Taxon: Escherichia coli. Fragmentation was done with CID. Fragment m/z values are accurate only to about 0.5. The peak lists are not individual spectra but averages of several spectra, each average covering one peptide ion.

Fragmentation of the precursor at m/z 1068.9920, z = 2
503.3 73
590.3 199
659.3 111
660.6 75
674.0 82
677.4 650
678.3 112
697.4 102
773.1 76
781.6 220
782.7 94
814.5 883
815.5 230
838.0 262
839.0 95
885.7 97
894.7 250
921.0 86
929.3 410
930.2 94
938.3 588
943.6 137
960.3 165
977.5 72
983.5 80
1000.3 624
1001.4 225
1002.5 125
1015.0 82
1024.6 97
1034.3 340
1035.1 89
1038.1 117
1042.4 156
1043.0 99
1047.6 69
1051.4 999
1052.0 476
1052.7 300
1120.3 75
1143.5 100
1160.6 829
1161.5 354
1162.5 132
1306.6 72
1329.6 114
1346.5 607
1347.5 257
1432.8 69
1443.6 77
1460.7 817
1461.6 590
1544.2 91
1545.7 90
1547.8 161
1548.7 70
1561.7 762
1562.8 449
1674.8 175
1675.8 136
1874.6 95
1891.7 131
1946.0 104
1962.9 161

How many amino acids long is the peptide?
18 amino acid residues.

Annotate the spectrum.
ion	m/z
y4	503.3
y5	590.3
y7	814.5
y8	943.6
y9	1000.3
y10	1160.6
y11	1346.5
y11^2	674.0
y13	1561.7
y13^2	781.6
y14	1674.8
y14^2	838.0
y15^2	894.7
y16^2	938.3
b8	977.5
b13	1547.8
b17	1962.9
y9-NH3	983.5
y10-NH3	1143.5
y11-NH3	1329.6
y15-H2O^2	885.7
b11-NH3	1306.6
a12	1432.8
y6-H2O or b6-H2O	659.3
y6 or b6	677.4
y12 or b12	1460.7
y7 13C	815.5
y9 13C	1001.4
y10 13C	1161.5
y11 13C	1347.5
b13 13C	1548.7
y13 13C	1562.8
y14 13C	1675.8

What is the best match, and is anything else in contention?
1. YVSLLTNWC[Carbamidomethyl]GEHSSQEAR | secure, 99%

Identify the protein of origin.
Peptidyl-lysine N-acetyltransferase PatZ (patZ, P76594), residues 398 to 415.

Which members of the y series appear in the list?
y4, y5, y7, y8, y9, y10, y11, y13, y14, y15 and y16.